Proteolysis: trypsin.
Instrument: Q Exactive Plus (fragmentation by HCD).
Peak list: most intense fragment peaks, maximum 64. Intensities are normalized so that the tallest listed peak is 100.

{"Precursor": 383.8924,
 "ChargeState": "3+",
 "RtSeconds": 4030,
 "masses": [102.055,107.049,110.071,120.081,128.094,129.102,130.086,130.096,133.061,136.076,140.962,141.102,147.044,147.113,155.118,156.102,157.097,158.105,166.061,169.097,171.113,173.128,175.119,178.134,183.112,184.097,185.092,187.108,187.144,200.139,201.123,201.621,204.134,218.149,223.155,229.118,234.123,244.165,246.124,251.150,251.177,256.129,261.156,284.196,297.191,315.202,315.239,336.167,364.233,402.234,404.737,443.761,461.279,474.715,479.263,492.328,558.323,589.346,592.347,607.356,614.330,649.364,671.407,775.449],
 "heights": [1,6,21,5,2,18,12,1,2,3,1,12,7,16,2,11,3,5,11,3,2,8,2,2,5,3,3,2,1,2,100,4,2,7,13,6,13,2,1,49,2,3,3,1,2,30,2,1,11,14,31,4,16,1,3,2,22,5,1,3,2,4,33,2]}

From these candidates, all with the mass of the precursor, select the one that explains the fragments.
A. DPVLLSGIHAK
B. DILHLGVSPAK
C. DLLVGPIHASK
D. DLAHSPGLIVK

B, DILHLGVSPAK.

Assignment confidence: confident, 99%
Explained peaks:
110.071	H immonium
129.102	y1-H2O
130.086	y1-NH3
141.102	int. PA-CO
147.113	y1
157.097	int. GV
158.105	y3++
169.097	int. PA
171.113	int. LG
185.092	int. SP
187.108	int. VS
200.139	y2-H2O
201.123	a2
201.621	y4++
218.149	y2
223.155	int. LH-CO
229.118	b2
251.150	int. LH
256.129	int. SPA
297.191	y3-H2O
315.202	y3
364.233	int. ILH
402.234	y4
404.737	y8++
461.279	y9++
479.263	b4
558.323	y6
592.347	b5
649.364	b6
671.407	y7